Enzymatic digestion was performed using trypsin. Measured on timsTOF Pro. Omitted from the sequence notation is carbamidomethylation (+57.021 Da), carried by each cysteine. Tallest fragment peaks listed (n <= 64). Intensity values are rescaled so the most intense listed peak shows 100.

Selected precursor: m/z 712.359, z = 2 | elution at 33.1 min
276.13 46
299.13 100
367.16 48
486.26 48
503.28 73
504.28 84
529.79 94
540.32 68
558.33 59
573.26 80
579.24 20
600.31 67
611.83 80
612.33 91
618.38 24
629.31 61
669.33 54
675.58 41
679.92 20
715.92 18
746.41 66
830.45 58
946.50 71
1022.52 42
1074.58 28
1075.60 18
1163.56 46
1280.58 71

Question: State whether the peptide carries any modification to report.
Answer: No modifications to list.

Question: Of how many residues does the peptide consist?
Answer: Length: 12 residues.

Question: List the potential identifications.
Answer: SDFQTVKDLENK
Confidence: 0.99

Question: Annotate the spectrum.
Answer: 503.28 y4, 946.50 y8, 600.31 y5-H2O, 746.41 y6, 486.26 y4-NH3, 1163.56 b10, 1074.58 y9, 579.24 b5

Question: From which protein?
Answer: ABC-type nitrate/sulfonate/bicarbonate transport system, substrate-binding protein (SAMN05444388_110151, A0A1M6TME9), residues 95 to 106.

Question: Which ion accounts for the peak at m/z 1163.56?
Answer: m/z 1163.56: b10, the first 10 residues (SDFQTVKDLE), charge 1+.